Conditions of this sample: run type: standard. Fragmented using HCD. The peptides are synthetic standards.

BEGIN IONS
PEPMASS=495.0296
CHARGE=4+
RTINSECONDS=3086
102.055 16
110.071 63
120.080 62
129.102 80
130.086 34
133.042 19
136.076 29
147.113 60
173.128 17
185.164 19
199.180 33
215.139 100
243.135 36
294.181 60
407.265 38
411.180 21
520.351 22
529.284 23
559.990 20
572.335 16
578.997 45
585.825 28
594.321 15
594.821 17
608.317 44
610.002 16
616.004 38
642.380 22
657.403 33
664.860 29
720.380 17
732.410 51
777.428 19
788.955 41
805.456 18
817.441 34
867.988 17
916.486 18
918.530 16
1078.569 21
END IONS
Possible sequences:
  LEGTLLRTYIC[+57.0215]HIIFK (confidence 99%)
Molecular formula: C92H149N23O23S
Calculated mass: 1976.0917 Da
Share of listed intensity explained: 70%
Neutral mass: 1976.089 Da
Order not fixed by the main ion series: L1-E2, L6-I10
Peak annotations: 147.113 y1, 294.181 y2, 407.265 y3, 520.351 y4, 657.403 y5, 817.441 y6, 732.410 y11++, 788.955 y12++, 559.990 y13+++, 867.988 y14++, 578.997 y14+++, 243.135 b2, 129.102 y1-H2O, 130.086 y1-NH3, 572.335 b10-NH3++, 720.380 b12-H2O++, 215.139 a2, 411.180 internal IC[+57.0215]H, 102.055 imm. E, 110.071 imm. H, 120.080 imm. F, 133.042 imm. C(cam), 136.076 imm. Y